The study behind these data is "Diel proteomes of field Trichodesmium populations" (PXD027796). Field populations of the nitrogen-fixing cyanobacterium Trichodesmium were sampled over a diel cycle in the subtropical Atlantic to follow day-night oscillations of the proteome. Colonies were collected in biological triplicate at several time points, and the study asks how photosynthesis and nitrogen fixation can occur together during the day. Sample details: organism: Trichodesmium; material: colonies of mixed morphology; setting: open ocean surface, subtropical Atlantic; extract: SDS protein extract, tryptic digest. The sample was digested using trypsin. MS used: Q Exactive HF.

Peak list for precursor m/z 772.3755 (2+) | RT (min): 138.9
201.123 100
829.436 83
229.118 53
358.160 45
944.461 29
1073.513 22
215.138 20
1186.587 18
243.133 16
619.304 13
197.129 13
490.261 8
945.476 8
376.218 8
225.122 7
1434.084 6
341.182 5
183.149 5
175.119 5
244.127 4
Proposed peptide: DIELEDPLENTGAK
ID confidence: 0.99
PTMs: none; Formula: C65H106N16O27; Monoisotopic mass: 1542.7413 Da; Precursor error: -3.2 ppm; Share of listed intensity explained: 90%; Neutral mass: 1542.736 Da; Order not shown by the fragments: D1-I2, P7-L8, T11-K14
Fragment matches:
201.123 100 = a2
829.436 83 = y8
229.118 53 = b2
358.160 45 = b3
944.461 29 = y9
1073.513 22 = y10
215.138 20 = int. IE-CO
1186.587 18 = y11
243.133 16 = int. IE
619.304 13 = y6
197.129 13 = n/a
490.261 8 = y5
945.476 8 = n/a
376.218 8 = y4
225.122 7 = int. IE-H2O
1434.084 6 = n/a
341.182 5 = n/a
183.149 5 = n/a
175.119 5 = n/a
244.127 4 = n/a